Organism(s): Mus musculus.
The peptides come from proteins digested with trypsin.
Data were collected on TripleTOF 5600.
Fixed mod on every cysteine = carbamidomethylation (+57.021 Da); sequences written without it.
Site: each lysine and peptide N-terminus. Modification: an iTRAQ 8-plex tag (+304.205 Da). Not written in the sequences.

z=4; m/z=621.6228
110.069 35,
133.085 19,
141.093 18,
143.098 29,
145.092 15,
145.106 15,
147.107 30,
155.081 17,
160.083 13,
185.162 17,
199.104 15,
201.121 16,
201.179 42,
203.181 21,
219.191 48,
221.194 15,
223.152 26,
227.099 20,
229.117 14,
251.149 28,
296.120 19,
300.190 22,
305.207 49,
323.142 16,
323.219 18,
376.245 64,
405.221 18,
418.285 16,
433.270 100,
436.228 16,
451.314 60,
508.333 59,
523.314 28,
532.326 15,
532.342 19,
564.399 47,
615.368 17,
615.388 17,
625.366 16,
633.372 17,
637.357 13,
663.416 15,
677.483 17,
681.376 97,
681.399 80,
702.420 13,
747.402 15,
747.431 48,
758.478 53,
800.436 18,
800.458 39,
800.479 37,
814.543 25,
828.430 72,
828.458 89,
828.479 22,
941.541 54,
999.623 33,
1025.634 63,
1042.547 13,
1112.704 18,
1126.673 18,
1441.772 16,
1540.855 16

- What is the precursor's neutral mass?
  By the relation M = (m/z − 1.00728) × 4, M is 2482.462 Da.

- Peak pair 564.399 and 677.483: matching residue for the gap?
  Delta = 113.084; match: leucine or isoleucine (L/I) (residue mass 113.084).

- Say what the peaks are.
  m/z 433.270: b1
m/z 451.314: y1
m/z 747.431: b4
m/z 564.399: y2
m/z 110.069: Imm-H
m/z 999.623: y6
m/z 814.543: y4
m/z 300.190: internal SVL
m/z 532.342: b2
m/z 1112.704: y7
m/z 615.368: b3-H2O
m/z 677.483: y3
m/z 323.142: internal GQH
m/z 436.228: internal IGQH
m/z 1042.547: b7-H2O

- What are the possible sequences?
  QVTNPESVLVIGQHILK
Posterior probability: 99%